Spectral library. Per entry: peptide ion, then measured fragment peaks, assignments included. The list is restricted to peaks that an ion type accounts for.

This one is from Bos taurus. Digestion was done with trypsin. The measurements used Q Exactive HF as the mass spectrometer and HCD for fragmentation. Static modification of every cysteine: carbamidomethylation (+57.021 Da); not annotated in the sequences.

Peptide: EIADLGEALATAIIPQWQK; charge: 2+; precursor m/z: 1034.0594
187.071 5 internal AD
215.139 20 a(2)+
226.118 16 internal PQ
243.133 9 b(2)+
296.159 6 b(3)-H2O+
300.154 8 internal IAD
339.204 8 internal IPQ
371.189 5 internal LGEA
411.186 10 b(4)-H2O+
412.195 9 internal PQW
429.196 16 b(4)+
452.288 7 internal IIPQ
461.250 14 y(3)+
524.274 7 b(5)-H2O+
542.282 6 b(5)+
599.301 6 b(6)+
669.329 5 y(5)-NH3+
686.361 100 y(5)+
710.334 5 b(7)-H2O+
728.347 6 b(7)+
799.434 20 y(6)+
1084.608 11 y(9)+
1155.646 18 y(10)+
1268.732 6 y(11)+
1525.832 9 y(14)+
Conf.: almost certain, 99%

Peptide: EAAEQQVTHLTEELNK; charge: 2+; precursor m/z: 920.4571
110.070 48 H immonium
129.101 39 y(1)-H2O+
147.111 31 y(1)+
173.091 19 a(2)+
201.087 48 b(2)+
244.129 20 a(3)+
254.112 18 b(3)-H2O+
261.157 50 y(2)+
272.122 16 b(3)+
383.150 20 b(4)-H2O+
503.280 24 y(4)+
511.209 16 b(5)-H2O+
595.789 16 b(11)-H2O++
632.318 22 y(5)+
639.268 17 b(6)-H2O+
733.369 38 y(6)+
756.347 24 b(7)+
776.397 32 y(13)-NH3++
846.455 23 y(7)+
983.503 20 y(8)+
1084.546 40 y(9)+
1090.512 100 b(10)-NH3+
1107.540 23 b(10)+
1183.619 30 y(10)+
1337.638 17 b(12)+
1466.661 18 b(13)+
1579.748 22 b(14)+
Conf.: almost certain, 99%